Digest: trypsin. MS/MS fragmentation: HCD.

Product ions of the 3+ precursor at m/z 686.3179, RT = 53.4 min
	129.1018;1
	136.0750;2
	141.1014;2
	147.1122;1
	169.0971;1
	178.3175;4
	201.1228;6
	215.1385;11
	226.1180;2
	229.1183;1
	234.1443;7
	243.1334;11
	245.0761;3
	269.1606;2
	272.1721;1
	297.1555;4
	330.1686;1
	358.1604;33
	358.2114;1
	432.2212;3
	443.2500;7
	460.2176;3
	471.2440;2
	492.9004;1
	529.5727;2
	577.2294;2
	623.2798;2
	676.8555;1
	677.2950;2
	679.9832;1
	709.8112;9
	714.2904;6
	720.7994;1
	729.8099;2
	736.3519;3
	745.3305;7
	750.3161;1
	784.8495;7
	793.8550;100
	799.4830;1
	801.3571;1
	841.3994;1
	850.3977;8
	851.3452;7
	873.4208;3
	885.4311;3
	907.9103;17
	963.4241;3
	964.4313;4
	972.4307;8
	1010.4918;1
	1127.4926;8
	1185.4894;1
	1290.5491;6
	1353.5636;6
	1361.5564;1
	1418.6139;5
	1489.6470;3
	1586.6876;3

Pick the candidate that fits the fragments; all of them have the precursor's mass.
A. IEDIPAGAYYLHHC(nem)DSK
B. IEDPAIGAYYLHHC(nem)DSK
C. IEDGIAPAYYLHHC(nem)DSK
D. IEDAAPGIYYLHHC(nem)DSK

Best fit: A
Matched b and y ions per candidate: 19 for A, 15 for B, 13 for C and 13 for D.

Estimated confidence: 99%
Peak identities:
* 129.1018 = y1-H2O+
* 136.0750 = immonium Y
* 141.1014 = int. PA-CO
* 147.1122 = y1+
* 169.0971 = int. PA
* 201.1228 = int. DI-CO
* 215.1385 = a2+
* 226.1180 = int. PAG
* 229.1183 = int. DI
* 234.1443 = y2+
* 243.1334 = b2+
* 245.0761 = int. ED
* 297.1555 = int. PAGA
* 330.1686 = a3+
* 358.1604 = b3+
* 443.2500 = a4+
* 460.2176 = int. PAGAY
* 471.2440 = b4+
* 577.2294 = y4+
* 623.2798 = int. PAGAYY
* 709.8112 = y11++
* 714.2904 = y5+
* 745.3305 = y12++
* 784.8495 = y13-H2O++
* 793.8550 = y13++
* 841.3994 = y14-H2O++
* 850.3977 = y14++
* 851.3452 = y6+
* 907.9103 = y15++
* 963.4241 = y16-H2O++
* 964.4313 = y7+
* 972.4307 = y16++
* 1127.4926 = y8+
* 1290.5491 = y9+
* 1418.6139 = y11+
* 1489.6470 = y12+